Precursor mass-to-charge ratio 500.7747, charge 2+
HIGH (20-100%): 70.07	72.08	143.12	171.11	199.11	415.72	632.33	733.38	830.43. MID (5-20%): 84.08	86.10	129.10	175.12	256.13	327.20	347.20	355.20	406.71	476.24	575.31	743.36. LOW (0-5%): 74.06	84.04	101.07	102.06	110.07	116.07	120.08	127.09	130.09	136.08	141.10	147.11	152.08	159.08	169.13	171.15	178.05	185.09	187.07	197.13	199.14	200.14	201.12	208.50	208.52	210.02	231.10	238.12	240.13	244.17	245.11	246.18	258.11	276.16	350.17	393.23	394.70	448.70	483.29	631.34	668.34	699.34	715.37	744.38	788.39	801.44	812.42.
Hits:
1. AVPTGVEATR (near certain, 99%)
PTMs: none
Backbone bonds with an ion: 8 of 9
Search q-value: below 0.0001
Species: Amycolatopsis mediterranei
Neutral mass: 999.535 Da
Order not fixed by the main ion series: A1-V2
Peak annotations:
70.07 → imm(P)
72.08 → imm(V)
74.06 → imm(T)
84.04 → imm(E-H2O)
102.06 → imm(E)
143.12 → a2
159.08 → int(TG)
169.13 → int(VP-CO)
171.11 → b2
175.12 → y1
197.13 → int(VP)
199.11 → int(PT)
238.12 → int(PTG-H2O)
256.13 → int(PTG)
276.16 → y2
347.20 → y3
355.20 → int(VPTG)
406.71 → y8-H2O++
415.72 → y8++
476.24 → y4
575.31 → y5
632.33 → y6
715.37 → y7-H2O
733.38 → y7
812.42 → y8-H2O
830.43 → y8

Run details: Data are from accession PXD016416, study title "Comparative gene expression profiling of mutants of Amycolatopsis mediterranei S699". Species: Amycolatopsis mediterranei S699. Conditions of this sample: material: cells. The protein sample was treated with trypsin for digestion. Instrument | Q Exactive.